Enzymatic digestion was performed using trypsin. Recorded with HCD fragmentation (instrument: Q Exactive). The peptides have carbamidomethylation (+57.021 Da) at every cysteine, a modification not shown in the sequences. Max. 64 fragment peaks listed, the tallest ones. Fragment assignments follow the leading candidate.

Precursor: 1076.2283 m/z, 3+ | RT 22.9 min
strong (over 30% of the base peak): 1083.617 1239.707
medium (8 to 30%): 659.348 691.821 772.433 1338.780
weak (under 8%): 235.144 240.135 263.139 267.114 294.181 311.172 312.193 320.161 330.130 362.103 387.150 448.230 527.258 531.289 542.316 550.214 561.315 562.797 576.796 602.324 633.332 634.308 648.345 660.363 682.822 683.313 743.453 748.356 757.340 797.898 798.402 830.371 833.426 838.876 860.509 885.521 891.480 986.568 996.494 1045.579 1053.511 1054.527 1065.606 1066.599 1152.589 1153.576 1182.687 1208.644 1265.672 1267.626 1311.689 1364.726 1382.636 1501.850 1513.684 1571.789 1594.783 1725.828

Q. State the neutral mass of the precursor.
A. Result 3225.663 Da; calc: (m/z − 1.00728) × 3.

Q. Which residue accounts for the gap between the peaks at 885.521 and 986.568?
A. Spacing 101.047 -> threonine (T), residue mass 101.048.

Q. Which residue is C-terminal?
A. Arginine (R).

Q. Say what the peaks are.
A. {"531.289": "y5", "602.324": "y6", "659.348": "y7", "772.433": "y8", "885.521": "y9", "986.568": "y10", "1083.617": "y11", "542.316": "y11^2", "1182.687": "y12", "1239.707": "y13", "1338.780": "y14", "1501.850": "y15", "860.509": "b9", "1045.579": "b11", "1208.644": "b12", "1265.672": "b13", "633.332": "b13^2", "1364.726": "b14", "1594.783": "b16", "797.898": "b16^2", "1725.828": "b17", "1065.606": "y11-H2O", "1066.599": "y11-NH3", "235.144": "int. YV-CO", "240.135": "int. PAA", "263.139": "int. YV", "294.181": "int. PTI-H2O", "311.172": "int. PAAA", "312.193": "int. PTI", "320.161": "int. YGV", "330.130": "int. VDD", "362.103": "int. DDM", "387.150": "int. GVDD", "448.230": "int. PAAAH", "561.315": "int. PAAAHL", "798.402": "b16^2 iso1"}

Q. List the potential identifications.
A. VLPAAAHLSGQYGVDDMYVGVPTIIGAGGIER (99%)

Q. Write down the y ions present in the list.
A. y5, y6, y7, y8, y9, y10, y11, y12, y13, y14 and y15.

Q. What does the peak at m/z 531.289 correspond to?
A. mz=531.289; ion=y5; description=the last 5 residues (GGIER), charge 1+

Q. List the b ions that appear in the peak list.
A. b9, b11, b12, b13, b14, b16 and b17.

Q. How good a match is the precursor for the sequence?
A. The computed m/z is 1076.2237; the error is therefore +4.3 ppm.